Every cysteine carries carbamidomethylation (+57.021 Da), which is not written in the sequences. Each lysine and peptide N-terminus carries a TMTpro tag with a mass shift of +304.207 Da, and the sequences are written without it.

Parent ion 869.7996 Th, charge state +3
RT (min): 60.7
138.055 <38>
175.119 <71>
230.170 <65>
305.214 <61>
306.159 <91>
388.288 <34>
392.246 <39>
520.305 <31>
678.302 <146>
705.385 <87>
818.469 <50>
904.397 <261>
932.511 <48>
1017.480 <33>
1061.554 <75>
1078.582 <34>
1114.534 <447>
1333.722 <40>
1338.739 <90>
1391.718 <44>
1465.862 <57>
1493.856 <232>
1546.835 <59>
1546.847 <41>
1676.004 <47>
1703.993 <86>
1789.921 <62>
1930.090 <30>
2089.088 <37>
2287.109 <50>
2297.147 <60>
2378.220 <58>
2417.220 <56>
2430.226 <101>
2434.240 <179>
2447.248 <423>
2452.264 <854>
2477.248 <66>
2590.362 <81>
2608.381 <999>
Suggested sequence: SQGQLNEKPLPEGWEMR - almost certain
Precursor error: -0.1 ppm
Explained intensity: 38%
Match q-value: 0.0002
Source protein: E3 ubiquitin-protein ligase (Itch, A0A0G2K9T1)
Position in protein: 432-448
Organism: Rattus norvegicus
Residues the ladder does not order: G3-Q4, P11-E12, G13-E15
Peak annotations: {"175.119": "y1", "305.214": "whole tag", "306.159": "y2", "392.246": "b1", "520.305": "b2", "678.302": "y5", "705.385": "b4", "818.469": "b5", "904.397": "y7", "932.511": "b6", "1017.480": "y8", "1061.554": "b7", "1078.582": "b14-NH3²⁺", "1114.534": "y9", "1465.862": "a8", "1493.856": "b8", "1546.835": "y10", "1676.004": "a10", "1703.993": "b10", "1789.921": "y12", "1930.090": "b12"}

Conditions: The origin of the sample is Rattus norvegicus. The peptides result from digestion with trypsin. For these measurements the instrument was Q Exactive HF.